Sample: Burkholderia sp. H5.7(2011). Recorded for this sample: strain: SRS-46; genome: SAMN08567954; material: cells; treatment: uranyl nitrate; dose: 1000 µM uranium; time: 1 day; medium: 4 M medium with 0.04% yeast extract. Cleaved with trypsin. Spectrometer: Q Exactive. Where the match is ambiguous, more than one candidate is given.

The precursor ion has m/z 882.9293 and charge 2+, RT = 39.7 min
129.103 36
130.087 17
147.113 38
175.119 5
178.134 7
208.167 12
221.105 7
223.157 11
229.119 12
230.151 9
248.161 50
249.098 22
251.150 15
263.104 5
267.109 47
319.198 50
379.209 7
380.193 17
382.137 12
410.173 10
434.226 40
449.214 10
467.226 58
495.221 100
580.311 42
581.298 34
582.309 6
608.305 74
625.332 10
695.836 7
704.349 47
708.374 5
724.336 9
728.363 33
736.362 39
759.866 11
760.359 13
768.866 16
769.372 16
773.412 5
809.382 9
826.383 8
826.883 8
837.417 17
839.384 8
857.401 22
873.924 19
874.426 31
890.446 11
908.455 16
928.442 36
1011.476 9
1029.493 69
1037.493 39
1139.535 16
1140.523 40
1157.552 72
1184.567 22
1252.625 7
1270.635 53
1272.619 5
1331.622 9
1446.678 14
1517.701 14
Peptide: no confident match
Neutral mass: 1763.844 Da